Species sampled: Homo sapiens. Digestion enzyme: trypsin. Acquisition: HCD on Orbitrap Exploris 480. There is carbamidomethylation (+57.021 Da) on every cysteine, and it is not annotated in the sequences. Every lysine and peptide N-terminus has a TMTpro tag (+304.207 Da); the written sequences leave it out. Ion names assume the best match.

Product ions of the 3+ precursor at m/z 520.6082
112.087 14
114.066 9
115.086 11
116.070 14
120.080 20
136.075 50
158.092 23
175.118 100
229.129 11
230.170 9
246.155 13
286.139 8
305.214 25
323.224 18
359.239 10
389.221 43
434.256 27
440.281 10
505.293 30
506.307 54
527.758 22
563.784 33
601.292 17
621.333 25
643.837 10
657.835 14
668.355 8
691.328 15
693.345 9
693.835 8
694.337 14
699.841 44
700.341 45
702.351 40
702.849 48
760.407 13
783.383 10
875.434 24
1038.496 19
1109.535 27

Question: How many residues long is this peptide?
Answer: Peptide length = 10 residues.

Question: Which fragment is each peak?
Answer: 175.118 = y1 +R, 246.155 = y2 +A, 359.239 = y3 +L, 506.307 = y4 +F, 621.333 = y5 +D, 389.221 = y6++ +R, 563.784 = y9++ +AYD, 434.256 = b1 +E, 505.293 = b2 +A, 668.355 = b3 +Y, 783.383 = b4 +D, 527.758 = b6++ +RD, 601.292 = b7++ +F, 657.835 = b8++ +L, 158.092 = y1-NH3, 229.129 = y2-NH3, 760.407 = y6-NH3, 875.434 = y7-NH3, 1038.496 = y8-NH3, 1109.535 = y9-NH3, 112.087 = Imm-R-NH3, 120.080 = Imm-F, 136.075 = Imm-Y, 305.214 = cleaved tag

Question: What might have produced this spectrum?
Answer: EAYDRDFLAR
Posterior probability: 99%
Runners-up: none

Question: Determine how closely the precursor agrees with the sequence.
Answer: The computed m/z is 520.6094; the error is therefore -2.4 ppm.

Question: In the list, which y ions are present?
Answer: y1, y2, y3, y4, y5, y6 and y9.

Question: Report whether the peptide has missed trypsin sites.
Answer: 1 altogether: after R5.

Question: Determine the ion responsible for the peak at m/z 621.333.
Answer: m/z 621.333 is due to y5, that is, the last 5 residues (DFLAR), charge 1+.